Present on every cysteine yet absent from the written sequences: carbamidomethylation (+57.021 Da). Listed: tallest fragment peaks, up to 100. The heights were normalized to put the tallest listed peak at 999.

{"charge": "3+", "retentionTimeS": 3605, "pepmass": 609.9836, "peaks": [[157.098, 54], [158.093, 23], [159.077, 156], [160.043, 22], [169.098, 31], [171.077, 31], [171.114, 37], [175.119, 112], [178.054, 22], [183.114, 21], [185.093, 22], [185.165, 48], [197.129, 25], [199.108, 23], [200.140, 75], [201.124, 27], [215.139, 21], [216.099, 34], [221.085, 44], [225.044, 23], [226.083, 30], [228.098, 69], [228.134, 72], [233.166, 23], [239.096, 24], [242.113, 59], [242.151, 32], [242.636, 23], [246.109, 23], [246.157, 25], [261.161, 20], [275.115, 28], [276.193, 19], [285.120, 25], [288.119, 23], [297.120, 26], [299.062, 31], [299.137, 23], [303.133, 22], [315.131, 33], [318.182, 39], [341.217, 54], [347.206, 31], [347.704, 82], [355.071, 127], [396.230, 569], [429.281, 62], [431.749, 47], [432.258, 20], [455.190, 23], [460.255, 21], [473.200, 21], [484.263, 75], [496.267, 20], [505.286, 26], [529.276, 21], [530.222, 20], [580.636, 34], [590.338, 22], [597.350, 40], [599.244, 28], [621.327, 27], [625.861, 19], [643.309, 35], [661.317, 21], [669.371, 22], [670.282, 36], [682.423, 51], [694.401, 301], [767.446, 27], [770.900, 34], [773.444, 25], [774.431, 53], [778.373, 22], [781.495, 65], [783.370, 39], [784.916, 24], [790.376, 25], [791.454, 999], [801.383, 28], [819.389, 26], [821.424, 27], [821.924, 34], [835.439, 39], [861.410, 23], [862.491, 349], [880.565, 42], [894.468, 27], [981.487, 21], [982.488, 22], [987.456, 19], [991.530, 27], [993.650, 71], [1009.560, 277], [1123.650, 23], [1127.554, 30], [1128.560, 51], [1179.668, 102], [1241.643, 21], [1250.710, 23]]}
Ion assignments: 175.119 y1, 246.157 y2, 347.206 y3, 484.263 y4, 242.636 y4^2, 597.350 y5, 694.401 y6, 347.704 y6^2, 791.454 y7, 396.230 y7^2, 862.491 y8, 431.749 y8^2, 1009.560 y9, 505.286 y9^2, 1179.668 y11, 590.338 y11^2, 1250.710 y12, 625.861 y12^2, 669.371 y13^2, 784.916 y16^2, 835.439 y17^2, 159.077 b2, 819.389 b10, 158.093 y1-17, 773.444 y7-18, 774.431 y7-17, 242.113 b3-18, 299.137 b4-18, 473.200 b6-18, 801.383 b10-18, 169.098 internal-AP, 171.114 internal-GL, 216.099 internal-SAG, 228.098 internal-STG-18, 233.166 internal-LF-28, 242.151 internal-AGL, 246.109 internal-STG, 261.161 internal-LF, 303.133 internal-SSAG, 318.182 internal-GLF
Putative peptide: ASTGSSSAGLFAPPLHTAR, probability 0.99
Chemical formula: C79H126N24O26; Calculated mass: 1826.9275 Da; Observed mass: 1826.929 Da; Residues whose order the peaks leave open: A1-S2, G4-S6, G9-L10

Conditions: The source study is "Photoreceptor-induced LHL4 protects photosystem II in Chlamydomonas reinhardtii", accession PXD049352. The sample material stems from Chlamydomonas reinhardtii. Cleaved with trypsin. Mass spectrometer: Orbitrap Exploris 480.